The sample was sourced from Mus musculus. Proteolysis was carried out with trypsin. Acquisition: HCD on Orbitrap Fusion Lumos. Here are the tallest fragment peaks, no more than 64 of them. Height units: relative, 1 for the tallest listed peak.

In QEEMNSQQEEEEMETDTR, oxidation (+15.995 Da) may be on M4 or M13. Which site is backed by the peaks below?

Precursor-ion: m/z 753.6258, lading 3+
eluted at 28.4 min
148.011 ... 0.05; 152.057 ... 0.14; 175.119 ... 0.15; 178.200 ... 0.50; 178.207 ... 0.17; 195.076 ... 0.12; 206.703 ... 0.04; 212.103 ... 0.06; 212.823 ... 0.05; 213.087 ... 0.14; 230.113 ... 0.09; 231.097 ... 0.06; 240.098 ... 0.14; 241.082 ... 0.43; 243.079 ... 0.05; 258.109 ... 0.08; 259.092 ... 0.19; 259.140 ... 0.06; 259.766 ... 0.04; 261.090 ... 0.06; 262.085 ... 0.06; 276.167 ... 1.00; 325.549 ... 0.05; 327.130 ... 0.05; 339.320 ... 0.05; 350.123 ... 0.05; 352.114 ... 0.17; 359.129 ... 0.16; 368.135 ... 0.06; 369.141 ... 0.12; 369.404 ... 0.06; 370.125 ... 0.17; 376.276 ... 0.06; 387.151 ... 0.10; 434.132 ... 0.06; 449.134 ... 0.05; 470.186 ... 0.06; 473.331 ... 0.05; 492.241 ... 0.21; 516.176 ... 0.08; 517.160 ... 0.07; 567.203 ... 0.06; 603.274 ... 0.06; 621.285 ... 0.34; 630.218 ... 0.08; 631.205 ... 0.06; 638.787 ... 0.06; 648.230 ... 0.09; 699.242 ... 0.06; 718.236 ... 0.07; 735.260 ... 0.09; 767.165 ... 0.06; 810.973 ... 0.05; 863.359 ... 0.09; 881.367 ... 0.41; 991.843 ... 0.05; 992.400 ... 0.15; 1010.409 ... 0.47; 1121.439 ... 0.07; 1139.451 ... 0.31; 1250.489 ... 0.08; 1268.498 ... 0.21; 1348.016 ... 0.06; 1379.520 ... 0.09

The site that agrees with y7 at 881.367, y8 at 1010.409 and y9 at 1139.451 is M4 and not M13. The site is M4, and the peptide is written QEEM(ox)NSQQEEEEMETDTR.

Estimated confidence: very high
Fragment ions: 175.119 -> y1 +R, 276.167 -> y2 +T, 492.241 -> y4 +TD, 621.285 -> y5 +E, 881.367 -> y7 +EM, 1010.409 -> y8 +E, 1139.451 -> y9 +E, 1268.498 -> y10 +E, 258.109 -> b2 +QE, 387.151 -> b3 +E, 648.230 -> b5 +M(ox)N, 735.260 -> b6 +S, 259.140 -> y2-NH3, 603.274 -> y5-H2O, 992.400 -> y8-H2O, 1121.439 -> y9-H2O, 1250.489 -> y10-H2O, 1379.520 -> y11-NH3, 240.098 -> b2-H2O, 241.082 -> b2-NH3, 369.141 -> b3-H2O, 370.125 -> b3-NH3, 470.186 -> b4-CH4SO, 516.176 -> b4-H2O, 517.160 -> b4-NH3, 630.218 -> b5-H2O, 631.205 -> b5-NH3, 718.236 -> b6-NH3, 230.113 -> a2, 213.087 -> int. ET-H2O, 231.097 -> int. ET, 243.079 -> int. EM-H2O, 259.092 -> int. EE, 261.090 -> int. EM, 262.085 -> int. M(ox)N